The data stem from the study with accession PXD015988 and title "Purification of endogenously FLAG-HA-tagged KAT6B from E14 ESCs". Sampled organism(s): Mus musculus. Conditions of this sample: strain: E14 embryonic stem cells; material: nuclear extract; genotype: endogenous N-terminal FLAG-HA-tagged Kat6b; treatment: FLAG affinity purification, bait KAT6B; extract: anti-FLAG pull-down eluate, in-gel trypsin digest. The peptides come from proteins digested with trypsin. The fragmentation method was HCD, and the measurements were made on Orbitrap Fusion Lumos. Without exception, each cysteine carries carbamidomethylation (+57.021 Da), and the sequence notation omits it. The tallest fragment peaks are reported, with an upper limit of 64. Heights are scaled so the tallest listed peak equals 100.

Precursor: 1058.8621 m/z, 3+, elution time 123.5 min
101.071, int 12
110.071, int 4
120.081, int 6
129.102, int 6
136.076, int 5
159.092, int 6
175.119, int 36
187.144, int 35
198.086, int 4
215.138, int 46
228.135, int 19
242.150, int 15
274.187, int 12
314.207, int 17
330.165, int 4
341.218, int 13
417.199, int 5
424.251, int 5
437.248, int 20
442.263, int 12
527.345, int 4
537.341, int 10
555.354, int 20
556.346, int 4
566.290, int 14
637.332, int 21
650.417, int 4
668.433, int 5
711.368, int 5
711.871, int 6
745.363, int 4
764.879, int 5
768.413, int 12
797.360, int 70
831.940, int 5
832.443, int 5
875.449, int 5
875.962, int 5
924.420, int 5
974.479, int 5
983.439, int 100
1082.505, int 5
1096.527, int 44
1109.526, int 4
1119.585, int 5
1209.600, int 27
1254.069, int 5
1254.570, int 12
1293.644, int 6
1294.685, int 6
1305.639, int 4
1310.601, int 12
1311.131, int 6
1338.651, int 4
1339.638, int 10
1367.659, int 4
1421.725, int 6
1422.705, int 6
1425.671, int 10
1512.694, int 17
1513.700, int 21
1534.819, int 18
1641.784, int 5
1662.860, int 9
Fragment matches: 983.439 = y7, 797.360 = y6, 215.138 = b2, 1096.527 = y8, 175.119 = y1, 187.144 = a2, 1209.600 = y9, 1513.700 = y12 13C, 637.332 = y5, 437.248 = y3, 555.354 = b5, 228.135 = int. VQ, 1534.819 = b14, 314.207 = b3, 1512.694 = y12, 242.150 = int. QL, 566.290 = y4, 341.218 = int. LVQ, 1254.570 = y21(2+) 13C, 442.263 = b4, 1310.601 = y22(2+), 274.187 = y2, 101.071 = imm. Q, 1425.671 = y11, 537.341 = b5-H2O, 1662.860 = b15, 711.871 = b13(2+) 13C, 159.092 = imm. W, 1421.725 = b13, 1422.705 = y24-NH3(2+), 832.443 = b15(2+) 13C, 424.251 = b4-H2O, 136.076 = imm. Y, 974.479 = b18-H2O(2+), 711.368 = b13(2+), 831.940 = b15(2+), 668.433 = b6, 1254.069 = y21(2+), 875.449 = b16(2+), 417.199 = int. SSEL, 1338.651 = y10, 330.165 = int. SEL, 110.071 = imm. H, 650.417 = b6-H2O
Possible peptides:
1) TLVQLLASSHQDQLQSSELLWCAEYVR: high
Mods: only the fixed ones; Formula: C139H220N38O45S; Theoretical neutral mass: 3173.5815 Da; Precursor error: -5.4 ppm; Share of listed intensity explained: 87%; From protein: Nucleolar pre-ribosomal-associated protein 1 (Urb1, Q571H0); Organism: Mus musculus; Residues whose order the peaks leave open: T1-L2, A7-Q13